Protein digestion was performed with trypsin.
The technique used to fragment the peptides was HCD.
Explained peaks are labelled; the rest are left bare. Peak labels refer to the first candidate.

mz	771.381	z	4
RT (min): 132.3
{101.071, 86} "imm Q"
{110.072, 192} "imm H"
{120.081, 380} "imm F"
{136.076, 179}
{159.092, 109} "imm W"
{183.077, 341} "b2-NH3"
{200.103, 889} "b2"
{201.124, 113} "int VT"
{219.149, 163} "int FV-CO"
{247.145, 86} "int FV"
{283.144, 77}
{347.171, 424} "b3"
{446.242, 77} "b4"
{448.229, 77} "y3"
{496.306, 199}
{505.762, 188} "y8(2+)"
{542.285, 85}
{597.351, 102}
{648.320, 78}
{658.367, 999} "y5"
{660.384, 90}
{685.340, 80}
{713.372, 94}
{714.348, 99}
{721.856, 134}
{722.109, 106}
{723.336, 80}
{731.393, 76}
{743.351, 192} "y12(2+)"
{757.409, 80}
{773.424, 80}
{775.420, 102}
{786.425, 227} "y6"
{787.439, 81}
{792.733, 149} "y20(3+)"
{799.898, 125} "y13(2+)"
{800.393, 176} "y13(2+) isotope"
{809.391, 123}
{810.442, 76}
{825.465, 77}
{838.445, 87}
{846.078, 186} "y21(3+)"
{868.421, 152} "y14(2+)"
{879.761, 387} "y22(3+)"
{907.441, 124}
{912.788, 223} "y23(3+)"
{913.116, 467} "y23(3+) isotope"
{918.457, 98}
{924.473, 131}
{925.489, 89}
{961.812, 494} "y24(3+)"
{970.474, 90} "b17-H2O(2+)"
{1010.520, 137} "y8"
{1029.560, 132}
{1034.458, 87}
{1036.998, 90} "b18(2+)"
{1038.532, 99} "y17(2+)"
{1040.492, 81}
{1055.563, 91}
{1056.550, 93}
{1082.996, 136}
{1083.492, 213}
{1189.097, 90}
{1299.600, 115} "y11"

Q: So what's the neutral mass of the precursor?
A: (m/z − 1.00728) × 4 = 3081.495 Da.

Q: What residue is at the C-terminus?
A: Residue: arginine (R).

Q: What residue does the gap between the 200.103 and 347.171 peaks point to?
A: Observed 147.068, residue mass 147.068, matched to phenylalanine (F).

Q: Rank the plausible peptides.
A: AQFVTC(+57.02)GQDKLVHLWSSDSHQPLWSR, probability 99%